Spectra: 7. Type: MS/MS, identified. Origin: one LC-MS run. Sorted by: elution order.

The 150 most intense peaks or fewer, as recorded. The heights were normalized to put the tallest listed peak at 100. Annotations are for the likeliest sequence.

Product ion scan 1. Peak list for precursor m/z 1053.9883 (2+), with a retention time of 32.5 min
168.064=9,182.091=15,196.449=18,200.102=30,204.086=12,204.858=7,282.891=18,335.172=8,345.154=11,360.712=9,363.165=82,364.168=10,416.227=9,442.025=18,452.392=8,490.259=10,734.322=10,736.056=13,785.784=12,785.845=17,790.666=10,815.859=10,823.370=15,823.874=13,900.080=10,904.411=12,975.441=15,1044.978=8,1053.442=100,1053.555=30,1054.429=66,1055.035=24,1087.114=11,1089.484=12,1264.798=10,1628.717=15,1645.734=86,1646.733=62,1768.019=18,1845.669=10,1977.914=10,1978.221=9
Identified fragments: 490.259 -> y5+, 904.411 -> y9+, 975.441 -> y10+, 1089.484 -> y11+, 1645.734 -> y17+, 823.370 -> y17++, 200.102 -> b2+, 363.165 -> b3+, 1628.717 -> y17-NH3+, 182.091 -> b2-H2O+, 345.154 -> b3-H2O+, 335.172 -> a3+, 1044.978 -> parent-H2O++, 364.168 -> b3+ iso1, 823.874 -> y17++ iso1, 1646.733 -> y17+ iso1
Candidate peptides:
#1 QAYVPASTEANAGQNDNAASK 90%
Calculated monoisotopic mass: 2105.9614 Da
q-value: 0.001
Residues the ladder does not order: Q1-A2, P5-A10, G13-D16, N17-K21

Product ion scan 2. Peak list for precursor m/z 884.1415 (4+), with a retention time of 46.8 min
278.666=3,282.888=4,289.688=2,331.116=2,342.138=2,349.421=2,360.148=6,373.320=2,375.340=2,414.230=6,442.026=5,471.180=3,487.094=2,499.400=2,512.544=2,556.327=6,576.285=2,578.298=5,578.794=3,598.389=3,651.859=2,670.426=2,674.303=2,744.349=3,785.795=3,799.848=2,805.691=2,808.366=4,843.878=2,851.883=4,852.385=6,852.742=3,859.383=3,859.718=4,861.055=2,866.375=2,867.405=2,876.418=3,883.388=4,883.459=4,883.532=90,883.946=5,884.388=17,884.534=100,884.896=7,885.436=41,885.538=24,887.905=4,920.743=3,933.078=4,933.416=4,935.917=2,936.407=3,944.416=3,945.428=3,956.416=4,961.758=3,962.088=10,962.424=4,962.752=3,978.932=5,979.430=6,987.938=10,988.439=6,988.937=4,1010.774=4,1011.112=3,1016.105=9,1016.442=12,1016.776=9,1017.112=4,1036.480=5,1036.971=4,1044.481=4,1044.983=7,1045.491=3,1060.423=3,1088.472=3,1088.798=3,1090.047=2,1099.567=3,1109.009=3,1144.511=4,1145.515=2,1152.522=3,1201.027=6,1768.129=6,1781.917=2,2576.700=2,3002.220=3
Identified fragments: 556.327 -> y4+, 278.666 -> y4++, 414.230 -> y6++, 578.298 -> y9++, 808.366 -> y13++, 851.883 -> y14++, 944.416 -> y16++, 987.938 -> y17++, 1044.481 -> y18++, 1109.009 -> y19++, 1152.522 -> y20++, 859.383 -> y23+++, 961.758 -> y26+++, 1016.105 -> y27+++, 866.375 -> y31++++, 360.148 -> b4+, 799.848 -> y13-NH3++, 935.917 -> y16-NH3++, 978.932 -> y17-H2O++, 1201.027 -> y21-NH3++, 342.138 -> b4-H2O+, 471.180 -> b5-NH3+, 852.385 -> y14++ iso1, 859.718 -> y23+++ iso1, 962.088 -> y26+++ iso1, 962.424 -> y26+++ iso2, 962.752 -> y26+++ iso3, 979.430 -> y17-H2O++ iso1, 988.439 -> y17++ iso1, 988.937 -> y17++ iso2, 1016.442 -> y27+++ iso1, 1016.776 -> y27+++ iso2, 1017.112 -> y27+++ iso3, 1044.983 -> y18++ iso1, 1045.491 -> y18++ iso2
Candidate peptides:
#1 ASNSQYSGYGTNSELSNASESEDVNDRDQRPR 90%
Calculated monoisotopic mass: 3532.5323 Da
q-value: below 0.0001
Residues the ladder does not order: S2-S4, S7-Y9, G10-N12, N17-A18, E20-D23, V24-D26, R27-D28, Q29-R32

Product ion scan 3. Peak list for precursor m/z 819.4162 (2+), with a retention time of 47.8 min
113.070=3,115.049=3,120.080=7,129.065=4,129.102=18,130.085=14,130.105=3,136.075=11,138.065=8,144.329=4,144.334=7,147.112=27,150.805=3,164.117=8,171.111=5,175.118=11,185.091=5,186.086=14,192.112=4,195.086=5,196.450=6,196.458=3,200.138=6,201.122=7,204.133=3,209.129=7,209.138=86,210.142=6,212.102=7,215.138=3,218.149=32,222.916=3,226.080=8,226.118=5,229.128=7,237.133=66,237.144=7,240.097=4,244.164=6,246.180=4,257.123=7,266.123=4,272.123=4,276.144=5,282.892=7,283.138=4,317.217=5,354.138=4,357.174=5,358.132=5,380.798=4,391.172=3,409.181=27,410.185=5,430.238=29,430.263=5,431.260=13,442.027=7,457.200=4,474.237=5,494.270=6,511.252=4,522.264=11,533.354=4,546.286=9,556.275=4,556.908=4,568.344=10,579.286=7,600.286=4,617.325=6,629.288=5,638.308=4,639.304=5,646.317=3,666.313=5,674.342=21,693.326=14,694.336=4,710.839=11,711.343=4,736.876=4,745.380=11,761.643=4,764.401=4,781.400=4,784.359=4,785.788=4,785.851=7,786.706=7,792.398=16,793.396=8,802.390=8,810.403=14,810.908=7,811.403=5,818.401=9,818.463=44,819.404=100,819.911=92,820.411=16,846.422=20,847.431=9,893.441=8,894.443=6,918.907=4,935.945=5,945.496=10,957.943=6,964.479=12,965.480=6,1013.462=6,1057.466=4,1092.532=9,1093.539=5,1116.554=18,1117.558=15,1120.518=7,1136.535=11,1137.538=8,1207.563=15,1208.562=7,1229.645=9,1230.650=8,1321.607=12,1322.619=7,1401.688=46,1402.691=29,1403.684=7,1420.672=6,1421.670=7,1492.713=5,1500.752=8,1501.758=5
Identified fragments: 147.112 -> y1+, 218.149 -> y2+, 317.217 -> y3+, 431.260 -> y4+, 546.286 -> y5+, 617.325 -> y6+, 674.342 -> y7+, 745.380 -> y8+, 846.422 -> y9+, 945.496 -> y10+, 1116.554 -> y12+, 1229.645 -> y13+, 1401.688 -> y15+, 1500.752 -> y16+, 237.133 -> b2+, 409.181 -> b4+, 522.264 -> b5+, 579.286 -> b6+, 693.326 -> b7+, 792.398 -> b8+, 893.441 -> b9+, 964.479 -> b10+, 511.252 -> b11++, 1092.532 -> b12+, 1207.563 -> b13+, 1321.607 -> b14+, 1420.672 -> b15+, 710.839 -> b15++, 129.102 -> y1-H2O+, 130.085 -> y1-NH3+, 200.138 -> y2-H2O+, 201.122 -> y2-NH3+, 276.144 -> b3-H2O+, 391.172 -> b4-H2O+, 209.138 -> a2+, 494.270 -> a5+, 764.401 -> a8+, 810.403 -> parent-H2O++, 129.065 -> int AG, 171.111 -> int LG, 272.123 -> int VGD, 358.132 -> int GADN, 130.105 -> y1-H2O+ iso1, 210.142 -> a2+ iso1, 410.185 -> b4+ iso1, 694.336 -> b7+ iso1, 711.343 -> b15++ iso1, 793.396 -> b8+ iso1, 810.908 -> parent-H2O++ iso1, 811.403 -> parent-H2O++ iso2, 847.431 -> y9+ iso1, 894.443 -> b9+ iso1, 965.480 -> b10+ iso1, 1093.539 -> b12+ iso1, 1117.558 -> y12+ iso1, 1208.562 -> b13+ iso1, 1230.650 -> y13+ iso1, 1322.619 -> b14+ iso1, 1402.691 -> y15+ iso1, 1403.684 -> y15+ iso2, 1421.670 -> b15+ iso1, 1501.758 -> y16+ iso1
Candidate peptides:
#1 HVGDLGNVTAGADNVAK 99%
Calculated monoisotopic mass: 1636.8169 Da
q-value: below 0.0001
Residues the ladder does not order: G3-D4

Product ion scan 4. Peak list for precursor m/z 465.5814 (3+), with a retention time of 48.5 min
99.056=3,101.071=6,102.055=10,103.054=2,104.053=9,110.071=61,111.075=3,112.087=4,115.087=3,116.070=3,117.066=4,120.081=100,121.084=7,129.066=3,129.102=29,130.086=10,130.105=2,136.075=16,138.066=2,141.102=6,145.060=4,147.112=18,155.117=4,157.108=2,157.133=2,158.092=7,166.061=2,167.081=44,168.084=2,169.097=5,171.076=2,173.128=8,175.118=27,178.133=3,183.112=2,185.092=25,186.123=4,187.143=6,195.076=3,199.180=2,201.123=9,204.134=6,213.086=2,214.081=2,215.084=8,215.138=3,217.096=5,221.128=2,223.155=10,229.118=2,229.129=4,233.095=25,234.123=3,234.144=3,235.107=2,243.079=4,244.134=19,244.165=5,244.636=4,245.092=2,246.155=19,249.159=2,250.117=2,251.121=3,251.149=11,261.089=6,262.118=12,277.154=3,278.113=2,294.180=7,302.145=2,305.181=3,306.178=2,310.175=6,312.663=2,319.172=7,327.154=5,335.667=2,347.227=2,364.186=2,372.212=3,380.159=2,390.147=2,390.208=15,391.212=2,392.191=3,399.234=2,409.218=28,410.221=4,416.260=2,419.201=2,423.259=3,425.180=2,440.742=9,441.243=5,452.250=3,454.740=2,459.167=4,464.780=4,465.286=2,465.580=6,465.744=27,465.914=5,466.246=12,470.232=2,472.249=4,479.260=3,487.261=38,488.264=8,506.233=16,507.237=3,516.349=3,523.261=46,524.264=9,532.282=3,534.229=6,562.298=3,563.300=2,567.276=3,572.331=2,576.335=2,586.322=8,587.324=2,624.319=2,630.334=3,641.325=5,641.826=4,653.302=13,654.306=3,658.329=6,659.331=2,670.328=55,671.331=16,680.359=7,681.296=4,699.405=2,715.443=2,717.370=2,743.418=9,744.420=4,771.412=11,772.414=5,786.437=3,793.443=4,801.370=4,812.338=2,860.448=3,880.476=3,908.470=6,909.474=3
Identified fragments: 175.118 -> y1+, 319.172 -> y3+, 390.208 -> y4+, 487.261 -> y5+, 244.134 -> y5++, 624.319 -> y6+, 312.663 -> y6++, 641.325 -> y11++, 201.123 -> b2+, 472.249 -> b4+, 658.329 -> b5+, 771.412 -> b6+, 908.470 -> b7+, 454.740 -> b7++, 157.108 -> y1-H2O+, 158.092 -> y1-NH3+, 302.145 -> y3-NH3+, 470.232 -> y5-NH3+, 183.112 -> b2-H2O+, 173.128 -> a2+, 630.334 -> a5+, 743.418 -> a6+, 880.476 -> a7+, 465.580 -> parent+++, 110.071 -> immonium H, 112.087 -> immonium R-NH3, 111.075 -> immonium H iso1, 244.636 -> y5++ iso1, 391.212 -> y4+ iso1, 465.914 -> parent+++ iso1, 488.264 -> y5+ iso1, 641.826 -> y11++ iso1, 659.331 -> b5+ iso1, 744.420 -> a6+ iso1, 772.414 -> b6+ iso1, 909.474 -> b7+ iso1
Candidate peptides:
#1 LSDRWIHPASGR 99%
Calculated monoisotopic mass: 1393.7215 Da
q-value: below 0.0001
Residues the ladder does not order: D3-R4, S10-G11

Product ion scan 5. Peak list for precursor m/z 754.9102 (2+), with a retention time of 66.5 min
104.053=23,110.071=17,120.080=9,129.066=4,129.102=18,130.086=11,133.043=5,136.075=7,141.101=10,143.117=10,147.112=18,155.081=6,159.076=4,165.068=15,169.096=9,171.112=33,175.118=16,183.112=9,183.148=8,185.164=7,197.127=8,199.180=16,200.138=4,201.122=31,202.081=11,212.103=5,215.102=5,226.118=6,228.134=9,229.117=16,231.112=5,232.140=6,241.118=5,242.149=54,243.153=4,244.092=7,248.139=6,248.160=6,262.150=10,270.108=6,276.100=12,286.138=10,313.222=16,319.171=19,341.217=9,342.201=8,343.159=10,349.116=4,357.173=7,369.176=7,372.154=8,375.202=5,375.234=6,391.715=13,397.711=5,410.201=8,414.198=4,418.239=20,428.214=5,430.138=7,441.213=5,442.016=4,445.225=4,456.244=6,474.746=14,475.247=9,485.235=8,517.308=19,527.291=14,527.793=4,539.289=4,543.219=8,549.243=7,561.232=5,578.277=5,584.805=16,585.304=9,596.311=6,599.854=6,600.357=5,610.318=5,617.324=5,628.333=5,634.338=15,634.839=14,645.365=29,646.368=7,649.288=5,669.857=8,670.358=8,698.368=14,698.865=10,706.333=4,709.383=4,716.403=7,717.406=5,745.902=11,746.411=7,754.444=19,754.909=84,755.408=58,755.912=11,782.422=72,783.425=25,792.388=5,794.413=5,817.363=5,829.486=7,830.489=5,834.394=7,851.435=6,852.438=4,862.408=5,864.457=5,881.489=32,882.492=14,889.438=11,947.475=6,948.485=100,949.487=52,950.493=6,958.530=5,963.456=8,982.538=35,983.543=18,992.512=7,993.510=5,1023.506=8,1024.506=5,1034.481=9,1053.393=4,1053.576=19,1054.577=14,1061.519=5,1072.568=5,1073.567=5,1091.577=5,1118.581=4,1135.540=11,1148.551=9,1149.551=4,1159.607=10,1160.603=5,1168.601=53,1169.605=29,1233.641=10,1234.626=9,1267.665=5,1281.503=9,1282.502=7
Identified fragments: 175.118 -> y1+, 232.140 -> y2+, 319.171 -> y3+, 418.239 -> y4+, 517.308 -> y5+, 645.365 -> y6+, 782.422 -> y7+, 391.715 -> y7++, 881.489 -> y8+, 982.538 -> y9+, 1053.576 -> y10+, 527.291 -> y10++, 1168.601 -> y11+, 584.805 -> y11++, 1267.665 -> y12+, 634.338 -> y12++, 669.857 -> y13++, 698.368 -> y14++, 171.112 -> b2+, 242.149 -> b3+, 341.217 -> b4+, 456.244 -> b5+, 628.333 -> b7+, 864.457 -> b9+, 992.512 -> b10+, 1091.577 -> b11+, 610.318 -> b7-H2O+, 709.383 -> b8-H2O+, 1073.567 -> b11-H2O+, 143.117 -> a2+, 313.222 -> a4+, 745.902 -> parent-H2O++, 754.909 -> parent++, 129.066 -> int GA, 183.112 -> int TV-H2O, 200.138 -> int QV-CO, 201.122 -> int TV, 215.102 -> int VD, 228.134 -> int QV, 286.138 -> int AVD, 343.159 -> int GAVD, 357.173 -> int AVDA, 110.071 -> immonium H, 243.153 -> b3+ iso1, 527.793 -> y10++ iso1, 585.304 -> y11++ iso1, 634.839 -> y12++ iso1, 646.368 -> y6+ iso1, 670.358 -> y13++ iso1, 698.865 -> y14++ iso1, 755.408 -> parent++ iso1, 755.912 -> parent++ iso2, 783.425 -> y7+ iso1, 882.492 -> y8+ iso1, 983.543 -> y9+ iso1, 993.510 -> b10+ iso1, 1054.577 -> y10+ iso1, 1169.605 -> y11+ iso1
Candidate peptides:
#1 LGAVDATVHQVVSGR 99%
Calculated monoisotopic mass: 1507.8107 Da
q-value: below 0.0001
Residues the ladder does not order: none

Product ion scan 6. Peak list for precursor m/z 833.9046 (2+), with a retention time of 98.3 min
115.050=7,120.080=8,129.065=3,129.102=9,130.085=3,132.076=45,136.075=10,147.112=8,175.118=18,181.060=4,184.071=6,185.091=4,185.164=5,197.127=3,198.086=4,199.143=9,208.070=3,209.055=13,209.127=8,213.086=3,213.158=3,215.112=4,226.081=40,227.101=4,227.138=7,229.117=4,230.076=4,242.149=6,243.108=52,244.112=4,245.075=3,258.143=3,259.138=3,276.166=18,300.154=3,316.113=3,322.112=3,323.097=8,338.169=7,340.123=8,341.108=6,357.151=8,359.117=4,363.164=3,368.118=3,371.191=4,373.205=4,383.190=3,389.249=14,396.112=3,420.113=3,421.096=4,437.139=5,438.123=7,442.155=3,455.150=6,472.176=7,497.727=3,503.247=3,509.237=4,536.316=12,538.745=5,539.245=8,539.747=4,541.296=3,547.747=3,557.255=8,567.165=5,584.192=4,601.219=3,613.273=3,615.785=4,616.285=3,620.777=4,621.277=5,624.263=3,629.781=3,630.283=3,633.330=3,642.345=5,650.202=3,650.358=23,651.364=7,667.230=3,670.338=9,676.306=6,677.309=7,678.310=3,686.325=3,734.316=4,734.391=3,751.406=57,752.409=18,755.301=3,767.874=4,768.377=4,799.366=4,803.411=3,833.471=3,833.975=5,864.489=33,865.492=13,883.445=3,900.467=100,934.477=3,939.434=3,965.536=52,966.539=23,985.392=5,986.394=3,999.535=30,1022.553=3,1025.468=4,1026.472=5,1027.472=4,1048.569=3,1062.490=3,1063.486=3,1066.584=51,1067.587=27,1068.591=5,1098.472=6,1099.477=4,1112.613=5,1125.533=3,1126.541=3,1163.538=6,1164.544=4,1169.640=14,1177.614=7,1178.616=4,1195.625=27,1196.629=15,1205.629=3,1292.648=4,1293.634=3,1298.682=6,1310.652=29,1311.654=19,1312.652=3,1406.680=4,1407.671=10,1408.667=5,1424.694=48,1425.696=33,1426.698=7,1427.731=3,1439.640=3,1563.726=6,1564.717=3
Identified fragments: 175.118 -> y1+, 276.166 -> y2+, 389.249 -> y3+, 536.316 -> y4+, 650.358 -> y5+, 751.406 -> y6+, 864.489 -> y7+, 965.536 -> y8+, 1066.584 -> y9+, 1195.625 -> y10+, 1310.652 -> y11+, 1424.694 -> y12+, 243.108 -> b2+, 357.151 -> b3+, 472.176 -> b4+, 601.219 -> b5+, 259.138 -> y2-NH3+, 633.330 -> y5-NH3+, 1048.569 -> y9-H2O+, 1177.614 -> y10-H2O+, 1292.648 -> y11-H2O+, 1293.634 -> y11-NH3+, 1406.680 -> y12-H2O+, 1407.671 -> y12-NH3+, 767.874 -> y13-H2O++, 226.081 -> b2-NH3+, 340.123 -> b3-NH3+, 455.150 -> b4-NH3+, 584.192 -> b5-NH3+, 215.112 -> a2+, 230.076 -> int ND, 245.075 -> int DE, 341.108 -> int NDE-H2O, 359.117 -> int NDE, 363.164 -> int TNF, 120.080 -> immonium F, 244.112 -> b2+ iso1, 651.364 -> y5+ iso1, 752.409 -> y6+ iso1, 768.377 -> y13-H2O++ iso1, 865.492 -> y7+ iso1, 966.539 -> y8+ iso1, 1067.587 -> y9+ iso1, 1068.591 -> y9+ iso2, 1178.616 -> y10-H2O+ iso1, 1196.629 -> y10+ iso1, 1311.654 -> y11+ iso1, 1312.652 -> y11+ iso2, 1408.667 -> y12-NH3+ iso1, 1425.696 -> y12+ iso1, 1426.698 -> y12+ iso2
Candidate peptides:
#1 NQNDETTLTNFITR 99%
Calculated monoisotopic mass: 1665.7958 Da
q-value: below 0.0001
Residues the ladder does not order: N1-Q2

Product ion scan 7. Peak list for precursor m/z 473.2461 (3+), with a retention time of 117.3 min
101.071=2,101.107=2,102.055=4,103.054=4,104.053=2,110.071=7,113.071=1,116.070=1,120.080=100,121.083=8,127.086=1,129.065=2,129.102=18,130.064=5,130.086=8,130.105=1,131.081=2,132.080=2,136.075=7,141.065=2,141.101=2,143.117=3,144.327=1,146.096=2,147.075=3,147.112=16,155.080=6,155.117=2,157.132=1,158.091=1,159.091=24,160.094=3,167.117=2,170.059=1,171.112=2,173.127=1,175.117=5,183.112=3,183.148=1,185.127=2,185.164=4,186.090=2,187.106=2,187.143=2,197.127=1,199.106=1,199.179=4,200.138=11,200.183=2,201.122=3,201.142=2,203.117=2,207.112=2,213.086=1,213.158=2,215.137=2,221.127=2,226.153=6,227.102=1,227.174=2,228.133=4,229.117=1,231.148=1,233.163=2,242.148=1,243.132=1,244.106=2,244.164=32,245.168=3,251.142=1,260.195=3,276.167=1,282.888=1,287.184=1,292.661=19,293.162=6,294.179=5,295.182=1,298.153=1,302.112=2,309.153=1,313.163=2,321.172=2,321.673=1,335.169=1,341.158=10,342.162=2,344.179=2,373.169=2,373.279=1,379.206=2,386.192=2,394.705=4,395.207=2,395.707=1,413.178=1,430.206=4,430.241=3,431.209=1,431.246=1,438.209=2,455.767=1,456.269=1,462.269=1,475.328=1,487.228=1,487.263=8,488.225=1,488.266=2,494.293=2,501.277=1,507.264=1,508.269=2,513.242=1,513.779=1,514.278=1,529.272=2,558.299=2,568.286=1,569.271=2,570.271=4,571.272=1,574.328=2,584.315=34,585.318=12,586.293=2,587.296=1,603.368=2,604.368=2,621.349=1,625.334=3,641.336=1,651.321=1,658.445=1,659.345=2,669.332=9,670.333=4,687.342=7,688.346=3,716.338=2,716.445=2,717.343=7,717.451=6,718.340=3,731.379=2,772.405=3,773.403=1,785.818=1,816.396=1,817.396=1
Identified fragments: 147.112 -> y1+, 244.164 -> y2+, 430.241 -> y3+, 487.263 -> y4+, 584.315 -> y5+, 292.661 -> y5++, 731.379 -> y6+, 158.091 -> b2++, 430.206 -> b3+, 529.272 -> b4+, 586.293 -> b5+, 687.342 -> b6+, 129.102 -> y1-H2O+, 130.086 -> y1-NH3+, 226.153 -> y2-H2O+, 207.112 -> y3-NH3++, 298.153 -> b2-NH3+, 413.178 -> b3-NH3+, 568.286 -> b5-H2O+, 569.271 -> b5-NH3+, 669.332 -> b6-H2O+, 335.169 -> b6-H2O++, 816.396 -> b7-H2O+, 101.107 -> a1+, 287.184 -> a2+, 501.277 -> a4+, 558.299 -> a5+, 659.345 -> a6+, 127.086 -> int PG-CO, 155.080 -> int PG, 244.106 -> int GW, 302.112 -> int WD, 341.158 -> int PGW, 373.169 -> int DVGT, 438.209 -> int PGWP, 488.225 -> int FPGW, 120.080 -> immonium F, 159.091 -> immonium W, 121.083 -> immonium F iso1, 130.105 -> y1-H2O+ iso1, 160.094 -> immonium W iso1, 245.168 -> y2+ iso1, 293.162 -> y5++ iso1, 342.162 -> int PGW iso1, 431.209 -> b3+ iso1, 431.246 -> y3+ iso1, 488.266 -> y4+ iso1, 585.318 -> y5+ iso1, 587.296 -> b5+ iso1, 670.333 -> b6-H2O+ iso1, 688.346 -> b6+ iso1, 817.396 -> b7-H2O+ iso1
Candidate peptides:
#1 KWDVGTFPGWPK 99%
Calculated monoisotopic mass: 1416.7190 Da
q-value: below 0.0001
Residues the ladder does not order: K1-W2

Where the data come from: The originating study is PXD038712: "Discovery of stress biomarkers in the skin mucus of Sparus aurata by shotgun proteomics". Sample source (organism): Sparus aurata. Sample details: material: skin mucus; treatment: hypoxia. The proteins had been digested by trypsin. What were the spectra measured on? Q Exactive.